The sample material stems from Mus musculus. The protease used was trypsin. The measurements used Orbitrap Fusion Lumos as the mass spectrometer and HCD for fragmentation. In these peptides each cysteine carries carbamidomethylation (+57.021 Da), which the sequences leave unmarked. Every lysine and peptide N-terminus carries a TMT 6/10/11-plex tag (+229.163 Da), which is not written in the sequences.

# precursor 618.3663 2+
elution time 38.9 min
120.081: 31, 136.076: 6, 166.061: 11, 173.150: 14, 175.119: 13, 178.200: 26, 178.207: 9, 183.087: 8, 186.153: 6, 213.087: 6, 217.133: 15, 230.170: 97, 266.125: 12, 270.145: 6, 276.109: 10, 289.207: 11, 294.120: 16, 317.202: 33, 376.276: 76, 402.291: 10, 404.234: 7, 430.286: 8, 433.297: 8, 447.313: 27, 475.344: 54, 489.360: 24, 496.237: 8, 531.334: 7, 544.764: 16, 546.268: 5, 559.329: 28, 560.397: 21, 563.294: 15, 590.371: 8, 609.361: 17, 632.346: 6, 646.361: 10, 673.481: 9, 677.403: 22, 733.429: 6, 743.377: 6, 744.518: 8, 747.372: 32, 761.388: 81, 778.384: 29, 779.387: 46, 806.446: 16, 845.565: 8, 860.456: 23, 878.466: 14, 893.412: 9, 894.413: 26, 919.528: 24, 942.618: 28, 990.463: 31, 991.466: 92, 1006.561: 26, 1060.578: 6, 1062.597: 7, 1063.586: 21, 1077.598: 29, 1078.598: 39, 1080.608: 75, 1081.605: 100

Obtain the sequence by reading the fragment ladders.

The neutral mass is 1234.718 Da for the 2+ precursor at m/z 618.3663.

y ladder, read from the C-terminal end, beginning with water plus a proton (19.018):
y1 376.276: +357.258 = K(+229.16)
y2 475.344: +99.068 = V
y3 590.371: +115.027 = D
y4 677.403: +87.032 = S
y5 806.446: +129.043 = E
y6 919.528: +113.082 = L/I
Difference between MH+ and the last y ion: 316.20 = S with the terminal +229.16

The b ladder begins at 1.007 (a proton) and is read from the N-terminus:
b1 317.202: +316.195 = S with the terminal +229.16
b2 430.286: +113.084 = L/I
b3 559.329: +129.043 = E
b4 646.361: +87.032 = S
b5 761.388: +115.027 = D
b6 860.456: +99.068 = V
Mass difference, last b ion to MH+ minus H2O: 357.26 = K(+229.16)

The matched peptide reads SLESDVK and has a calculated mass of 1234.717 Da. The mass differences alone cannot distinguish L from I.

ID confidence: confident
Marked peaks:
230.17: cleaved tag
289.21: a1
317.20: b1
376.28: y1
402.29: a2
430.29: b2
475.34: y2
531.33: a3
559.33: b3
590.37: y3
609.36: parent-H2O²⁺
646.36: b4
677.40: y4
743.38: b5-H2O
761.39: b5
806.45: y5
860.46: b6
919.53: y6